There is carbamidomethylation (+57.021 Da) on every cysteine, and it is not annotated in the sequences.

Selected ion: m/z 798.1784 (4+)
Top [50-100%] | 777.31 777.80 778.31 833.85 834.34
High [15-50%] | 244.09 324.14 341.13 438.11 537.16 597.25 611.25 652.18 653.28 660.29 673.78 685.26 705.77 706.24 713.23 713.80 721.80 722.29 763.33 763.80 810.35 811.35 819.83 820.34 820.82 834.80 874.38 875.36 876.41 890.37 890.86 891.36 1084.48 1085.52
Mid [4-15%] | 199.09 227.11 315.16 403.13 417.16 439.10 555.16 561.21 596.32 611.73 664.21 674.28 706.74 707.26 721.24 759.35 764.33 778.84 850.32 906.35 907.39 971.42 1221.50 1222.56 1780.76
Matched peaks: b14++ at 777.31 | b15++ at 833.85 | y8++ at 438.11 | y8 at 874.38 | y2 at 244.09 | y13++ at 705.77 | b16++ at 890.86 | b10 at 1084.48 | y6 at 660.29 | y8 isotope at 875.36 | b13++ at 713.23 | b11++ at 611.25 | b12++ at 685.26 | b10 isotope at 1085.52 | y7 at 759.35 | b2 at 227.11 | y3 at 315.16 | y5 at 561.21 | b11 at 1221.50 | a2 at 199.09 | b11 isotope at 1222.56 | b9 at 971.42
ID: ILAFAHGFNIHFGQIIPPENVDVVM(ox)VAPK
ID confidence: confident
Modified residues: oxidation on M25
Chemical formula: C150H229N37O38S
Calculated monoisotopic mass: 3188.6845 Da
Matched intensity: 38%
Backbone bonds with an ion: 15 of 28
Protein match: Ketol-acid reductoisomerase (NADP(+)) (ilvC, Q10WP7)
Location: 103-131
Neutral mass: 3188.684 Da

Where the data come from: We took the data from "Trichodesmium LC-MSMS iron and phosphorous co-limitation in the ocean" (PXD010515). The sample comes from Trichodesmium erythraeum IMS101. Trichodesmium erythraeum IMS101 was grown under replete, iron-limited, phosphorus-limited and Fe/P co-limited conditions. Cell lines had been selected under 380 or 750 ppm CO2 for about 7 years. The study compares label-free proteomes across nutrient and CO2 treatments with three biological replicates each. The sample: strain: IMS101. The protease here was trypsin. MS instrument: Orbitrap Fusion. Fragment masses are of low resolution, good to about 0.5 m/z.